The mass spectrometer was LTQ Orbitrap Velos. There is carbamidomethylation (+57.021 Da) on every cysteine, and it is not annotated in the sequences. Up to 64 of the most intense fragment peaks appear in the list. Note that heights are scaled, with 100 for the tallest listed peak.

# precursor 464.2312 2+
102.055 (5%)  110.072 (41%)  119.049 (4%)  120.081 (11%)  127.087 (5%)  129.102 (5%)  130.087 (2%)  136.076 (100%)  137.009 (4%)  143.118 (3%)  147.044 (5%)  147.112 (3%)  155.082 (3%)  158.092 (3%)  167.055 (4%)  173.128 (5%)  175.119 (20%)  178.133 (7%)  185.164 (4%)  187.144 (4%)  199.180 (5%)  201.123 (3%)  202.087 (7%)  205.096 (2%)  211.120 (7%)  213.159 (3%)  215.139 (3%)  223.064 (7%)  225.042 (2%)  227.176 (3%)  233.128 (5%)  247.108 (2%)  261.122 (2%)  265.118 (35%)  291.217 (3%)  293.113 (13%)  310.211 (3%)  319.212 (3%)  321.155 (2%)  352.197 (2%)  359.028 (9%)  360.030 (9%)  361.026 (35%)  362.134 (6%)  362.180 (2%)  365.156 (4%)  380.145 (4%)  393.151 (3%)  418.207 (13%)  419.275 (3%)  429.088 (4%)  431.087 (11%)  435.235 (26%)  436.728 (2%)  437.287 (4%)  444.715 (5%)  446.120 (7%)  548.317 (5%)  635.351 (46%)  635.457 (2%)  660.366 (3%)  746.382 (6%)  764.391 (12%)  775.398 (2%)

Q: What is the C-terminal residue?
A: It is arginine (R).

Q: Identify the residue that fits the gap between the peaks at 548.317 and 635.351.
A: A gap of 87.034 fits serine (S), residue mass 87.032.

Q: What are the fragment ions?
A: 102.055 (immonium E) | 136.076 (immonium Y) | 158.092 (y1-NH3) | 173.128 (internal-SI-CO) | 175.119 (y1) | 199.180 (internal-IL-CO) | 201.123 (internal-SI) | 227.176 (internal-IL) | 233.128 (internal-LM[+15.9949]-CO) | 261.122 (internal-LM[+15.9949]) | 265.118 (a2) | 293.113 (b2) | 362.134 (b3-H2O) | 380.145 (b3) | 418.207 (y3-NH3) | 435.235 (y3) | 548.317 (y4) | 635.351 (y5) | 746.382 (y6-H2O) | 764.391 (y6)

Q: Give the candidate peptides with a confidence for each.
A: YESILM[+15.9949]R - 99%

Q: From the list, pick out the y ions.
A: y1, y3, y4, y5 and y6.

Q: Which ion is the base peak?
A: The identity of the m/z 136.076 peak is immonium Y: the immonium ion of tyrosine.